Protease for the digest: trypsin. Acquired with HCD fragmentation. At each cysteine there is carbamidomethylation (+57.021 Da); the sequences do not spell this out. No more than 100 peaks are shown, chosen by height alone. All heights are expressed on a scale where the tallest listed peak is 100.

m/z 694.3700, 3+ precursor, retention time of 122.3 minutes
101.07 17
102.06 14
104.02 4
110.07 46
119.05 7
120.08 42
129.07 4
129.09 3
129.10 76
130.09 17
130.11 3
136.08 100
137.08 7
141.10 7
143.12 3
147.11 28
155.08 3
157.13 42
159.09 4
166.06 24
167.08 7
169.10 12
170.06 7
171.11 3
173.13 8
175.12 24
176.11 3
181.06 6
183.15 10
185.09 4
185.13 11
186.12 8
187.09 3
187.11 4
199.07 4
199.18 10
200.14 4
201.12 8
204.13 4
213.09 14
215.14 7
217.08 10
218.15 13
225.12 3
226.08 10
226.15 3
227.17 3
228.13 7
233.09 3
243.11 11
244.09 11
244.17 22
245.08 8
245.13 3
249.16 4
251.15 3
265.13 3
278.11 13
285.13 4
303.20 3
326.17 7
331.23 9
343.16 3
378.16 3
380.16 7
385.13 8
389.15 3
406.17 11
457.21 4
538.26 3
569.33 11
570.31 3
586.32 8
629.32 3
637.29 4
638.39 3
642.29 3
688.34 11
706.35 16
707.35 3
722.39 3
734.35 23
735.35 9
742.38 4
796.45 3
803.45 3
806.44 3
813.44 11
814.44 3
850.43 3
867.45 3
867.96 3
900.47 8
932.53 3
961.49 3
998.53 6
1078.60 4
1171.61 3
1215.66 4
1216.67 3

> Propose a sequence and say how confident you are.
ALYNQYIHFKETEILAK (prob. 90%)

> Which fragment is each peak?
136.08 (Imm-Y), 129.10 (y1-H2O), 110.07 (Imm-H), 120.08 (Imm-F), 157.13 (a2), 147.11 (y1), 101.07 (Imm-Q), 130.09 (y1-NH3), 102.06 (Imm-E), 218.15 (y2), 185.13 (b2), 406.17 (YNQ internal), 331.23 (y3), 201.12 (y2-NH3), 137.08 (Imm-Y isotope), 1078.60 (y9), 1215.66 (y10), 200.14 (y2-H2O), 867.45 (b14-NH3 2+), 803.45 (y7), 130.11 (y1-H2O isotope)

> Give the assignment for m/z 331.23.
Assignment for m/z 331.23: y3, i.e. the last 3 residues (LAK), charge 1+.

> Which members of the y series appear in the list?
y1, y2, y3, y7, y9 and y10.

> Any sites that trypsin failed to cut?
The peptide has 1, after K10.

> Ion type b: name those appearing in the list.
b2.